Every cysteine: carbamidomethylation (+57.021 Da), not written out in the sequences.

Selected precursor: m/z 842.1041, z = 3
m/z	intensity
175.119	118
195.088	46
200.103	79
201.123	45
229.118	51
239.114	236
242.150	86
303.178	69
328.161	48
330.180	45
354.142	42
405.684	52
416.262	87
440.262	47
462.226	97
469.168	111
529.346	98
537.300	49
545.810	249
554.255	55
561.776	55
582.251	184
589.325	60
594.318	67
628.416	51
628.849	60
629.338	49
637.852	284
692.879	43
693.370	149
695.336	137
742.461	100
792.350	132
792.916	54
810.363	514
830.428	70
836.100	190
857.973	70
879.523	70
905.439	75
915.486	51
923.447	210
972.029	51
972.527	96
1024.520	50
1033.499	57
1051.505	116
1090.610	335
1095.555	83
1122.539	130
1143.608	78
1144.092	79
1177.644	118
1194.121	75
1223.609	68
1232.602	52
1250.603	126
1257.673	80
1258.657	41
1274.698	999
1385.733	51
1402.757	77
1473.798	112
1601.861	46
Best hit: HTDDILDIQAQPSPNHNVIIQR - 99%
Precursor error: +3.0 ppm
Intensity explained: 91%
Cleavages seen: 20 of 21
Source protein: HTH cro/C1-type domain-containing protein (FRAAL5443, Q0REN2)
Residues: 187-208
Organism: Frankia alni
Residues the ladder does not order: P14-N15
Assigned peaks: 1274.698 y11, 810.363 b7, 1090.610 y9, 637.852 y11(2+), 545.810 y9(2+), 239.114 b2, 923.447 b8, 836.100 precursor-H2O(3+), 582.251 b5, 693.370 y12-NH3(2+), 695.336 b6, 792.350 b7-H2O, 1122.539 b10, 1250.603 b11, 1177.644 y10, 175.119 y1, 1051.505 b9, 1473.798 y13, 469.168 b4, 742.461 y6, 529.346 y4, 462.226 b8(2+), 972.527 y17(2+) 13C, 416.262 y3, 242.150 internal IQ, 1257.673 y11-NH3, 200.103 internal QA, 1402.757 y12, 905.439 b8-H2O, 1194.121 y21(2+), 879.523 y7, 857.973 y15(2+), 303.178 y2, 589.325 y10(2+), 628.849 y11-H2O(2+), 1033.499 b9-H2O, 554.255 a5, 561.776 b10(2+), 792.916 y14-NH3(2+), 405.684 b7(2+), 1232.602 b11-H2O, 229.118 internal DI, 1385.733 y12-NH3, 628.416 y5, 972.029 y17(2+), 915.486 y16(2+), 537.300 y9-NH3(2+), 629.338 y11-NH3(2+), 328.161 internal QAQ, 440.262 y7(2+), 1601.861 y14, 201.123 internal DI-CO, 692.879 y12-H2O(2+), 354.142 b3

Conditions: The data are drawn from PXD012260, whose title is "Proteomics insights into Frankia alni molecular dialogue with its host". The sample originates from Frankia alni ACN14a. Sample conditions: strain: ACN14a. The protease here was trypsin. Source instrument: Q Exactive.